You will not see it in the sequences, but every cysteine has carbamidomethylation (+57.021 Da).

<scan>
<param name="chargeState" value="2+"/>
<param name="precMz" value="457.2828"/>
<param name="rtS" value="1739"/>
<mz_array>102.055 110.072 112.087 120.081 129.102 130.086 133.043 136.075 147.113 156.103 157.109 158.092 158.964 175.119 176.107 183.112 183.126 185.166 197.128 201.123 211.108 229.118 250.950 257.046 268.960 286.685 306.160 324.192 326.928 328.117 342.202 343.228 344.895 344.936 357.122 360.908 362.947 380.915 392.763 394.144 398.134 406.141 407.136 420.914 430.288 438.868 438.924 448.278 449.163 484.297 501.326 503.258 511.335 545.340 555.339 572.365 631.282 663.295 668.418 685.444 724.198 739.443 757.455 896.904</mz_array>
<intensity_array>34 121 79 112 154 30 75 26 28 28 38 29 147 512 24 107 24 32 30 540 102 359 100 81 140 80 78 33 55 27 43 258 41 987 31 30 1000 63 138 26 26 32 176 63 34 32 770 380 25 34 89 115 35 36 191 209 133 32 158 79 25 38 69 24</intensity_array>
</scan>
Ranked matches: {"EVIAAVRR": "very strong, 99%"}
Molecular formula: C39H72N14O11 | Monoisotopic mass: 912.5505 Da | Mass error: +0.6 ppm | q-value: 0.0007 | Precursor neutral mass: 912.551 Da | Order not shown by the fragments: V6-R7
Fragment matches:
201.123  a2
175.119  y1
448.278  prec-H2O++
229.118  b2
343.228  y6++
572.365  y5
555.339  y5-NH3
668.418  y6-NH3
392.763  y7++
211.108  b2-H2O
501.326  y4
286.685  y5++
112.087  Imm-R-NH3
685.444  y6
342.202  b3
739.443  b7
157.109  y1-H2O
484.297  y4-NH3
102.055  a1
430.288  y3
324.192  b3-H2O
158.092  y1-NH3

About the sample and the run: The biological material was derived from Felis catus. Experimental condition: strain: domestic short hair; material: kidney; health: AA amyloidosis with renal failure; setting: animal shelter. The protease here was trypsin. Acquired on Q Exactive with HCD.